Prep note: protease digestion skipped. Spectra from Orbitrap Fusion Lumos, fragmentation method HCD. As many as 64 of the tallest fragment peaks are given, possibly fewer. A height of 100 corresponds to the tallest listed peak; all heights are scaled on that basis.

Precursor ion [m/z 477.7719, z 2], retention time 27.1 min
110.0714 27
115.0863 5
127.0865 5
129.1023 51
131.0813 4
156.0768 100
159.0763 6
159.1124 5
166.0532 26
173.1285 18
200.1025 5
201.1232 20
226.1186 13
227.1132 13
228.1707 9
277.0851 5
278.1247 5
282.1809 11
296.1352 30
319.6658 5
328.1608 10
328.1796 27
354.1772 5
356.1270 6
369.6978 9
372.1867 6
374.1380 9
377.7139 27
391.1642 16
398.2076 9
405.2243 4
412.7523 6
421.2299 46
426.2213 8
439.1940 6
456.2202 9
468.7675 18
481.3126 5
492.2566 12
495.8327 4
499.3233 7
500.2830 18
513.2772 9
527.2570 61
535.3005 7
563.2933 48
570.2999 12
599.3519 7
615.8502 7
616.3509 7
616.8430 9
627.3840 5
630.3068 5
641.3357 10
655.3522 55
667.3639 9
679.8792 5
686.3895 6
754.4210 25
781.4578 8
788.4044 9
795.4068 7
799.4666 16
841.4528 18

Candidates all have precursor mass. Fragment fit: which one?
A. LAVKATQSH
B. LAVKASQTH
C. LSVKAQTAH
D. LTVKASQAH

Selected: C, LSVKAQTAH. Count the b and y ions that match: 4 for A, 4 for B, 15 for C and 6 for D.

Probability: 0.99
Marked peaks:
  110.0714 imm. H
  156.0768 y1
  173.1285 a2
  200.1025 int. AQ
  201.1232 b2
  227.1132 y2
  228.1707 int. VK
  282.1809 b3-H2O
  319.6658 y6-NH3²⁺
  328.1608 y3
  328.1796 y6²⁺
  372.1867 int. AQTA
  377.7139 y7²⁺
  421.2299 y8²⁺
  439.1940 y4-NH3
  456.2202 y4
  468.7675 precursor-H2O²⁺
  481.3126 b5-H2O
  499.3233 b5
  527.2570 y5
  627.3840 b6
  655.3522 y6
  754.4210 y7
  781.4578 b8-H2O
  799.4666 b8
  841.4528 y8
Likely co-fragmented peptide: SAHPVAPQM[Oxidation] (2+), giving b2 159.0763, y1 166.0532, b3 296.1352, y3 391.1642, b5 492.2566, b6 563.2933, b8 788.4044